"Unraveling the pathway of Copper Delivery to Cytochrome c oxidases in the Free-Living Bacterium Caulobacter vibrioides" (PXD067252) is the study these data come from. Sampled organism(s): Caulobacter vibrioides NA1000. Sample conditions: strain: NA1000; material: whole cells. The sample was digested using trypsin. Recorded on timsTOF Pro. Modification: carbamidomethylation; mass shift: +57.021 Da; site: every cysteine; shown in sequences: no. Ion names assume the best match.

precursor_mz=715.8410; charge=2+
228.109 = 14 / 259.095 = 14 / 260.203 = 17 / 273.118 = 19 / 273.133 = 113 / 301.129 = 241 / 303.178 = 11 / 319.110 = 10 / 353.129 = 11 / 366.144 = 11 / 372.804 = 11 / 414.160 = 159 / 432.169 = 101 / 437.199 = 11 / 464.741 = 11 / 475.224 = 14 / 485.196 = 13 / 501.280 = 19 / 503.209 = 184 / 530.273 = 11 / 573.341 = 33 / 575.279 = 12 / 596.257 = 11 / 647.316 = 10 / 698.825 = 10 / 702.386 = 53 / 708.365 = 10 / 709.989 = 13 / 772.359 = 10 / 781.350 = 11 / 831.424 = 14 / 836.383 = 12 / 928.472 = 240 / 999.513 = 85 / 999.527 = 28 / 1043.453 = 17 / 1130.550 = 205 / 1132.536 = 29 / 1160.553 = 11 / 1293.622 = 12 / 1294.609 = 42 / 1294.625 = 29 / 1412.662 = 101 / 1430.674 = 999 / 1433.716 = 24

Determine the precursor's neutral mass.
1429.667 Da, the result of (m/z minus 1.00728) times 2.

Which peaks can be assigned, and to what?
573.341 y5 | 702.386 y6 +E | 831.424 y7 +E | 928.472 y8 +P | 464.741 y8²⁺ | 999.513 y9 +A | 1130.550 y10 +M | 1293.622 y11 +Y | 647.316 y11²⁺ | 301.129 b2 +HY | 432.169 b3 +M | 503.209 b4 +A | 273.118 y2-NH3 | 414.160 b3-H2O | 485.196 b4-H2O | 273.133 a2 | 1430.674 prec | 259.095 int. EE

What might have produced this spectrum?
HYMAPEEALVDR
How sure: 0.99

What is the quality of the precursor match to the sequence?
The deviation from the calculated m/z of 715.8403 is +1.0 ppm.